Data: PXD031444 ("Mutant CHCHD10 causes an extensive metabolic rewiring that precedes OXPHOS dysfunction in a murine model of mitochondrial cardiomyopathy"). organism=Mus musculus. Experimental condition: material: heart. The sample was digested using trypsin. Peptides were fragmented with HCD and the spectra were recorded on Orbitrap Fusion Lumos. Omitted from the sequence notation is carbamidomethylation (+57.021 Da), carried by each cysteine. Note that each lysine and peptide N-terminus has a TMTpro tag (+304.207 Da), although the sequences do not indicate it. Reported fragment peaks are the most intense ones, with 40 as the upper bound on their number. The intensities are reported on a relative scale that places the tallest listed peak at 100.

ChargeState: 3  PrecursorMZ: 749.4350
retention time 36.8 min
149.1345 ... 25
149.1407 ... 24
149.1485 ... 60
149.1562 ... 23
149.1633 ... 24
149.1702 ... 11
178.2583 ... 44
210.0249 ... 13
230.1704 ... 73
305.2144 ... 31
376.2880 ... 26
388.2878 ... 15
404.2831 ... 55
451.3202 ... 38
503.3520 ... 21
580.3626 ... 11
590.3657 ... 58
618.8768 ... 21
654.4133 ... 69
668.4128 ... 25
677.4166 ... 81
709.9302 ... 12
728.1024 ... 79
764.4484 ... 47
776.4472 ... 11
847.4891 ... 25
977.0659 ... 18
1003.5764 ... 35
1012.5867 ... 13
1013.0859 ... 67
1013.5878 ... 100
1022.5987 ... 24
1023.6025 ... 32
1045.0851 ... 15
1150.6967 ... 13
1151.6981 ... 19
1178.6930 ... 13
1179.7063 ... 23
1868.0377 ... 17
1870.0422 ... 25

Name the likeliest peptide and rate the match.
VVKEDGVM[Oxidation]SPEK (confidence 99%)

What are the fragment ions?
305.2144 is tag ion, 376.2880 is a1, 404.2831 is b1, 451.3202 is y1, 503.3520 is b2, 580.3626 is y2, 590.3657 is b5++, 618.8768 is b6++, 668.4128 is b7++, 677.4166 is y3, 728.1024 is precursor-CH4SO+++, 764.4484 is y4, 776.4472 is int. VKED, 847.4891 is y5-CH4SO, 1003.5764 is y7-CH4SO

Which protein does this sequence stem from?
Reticulon-4 (Rtn4, Q99P72), residues 336 to 347.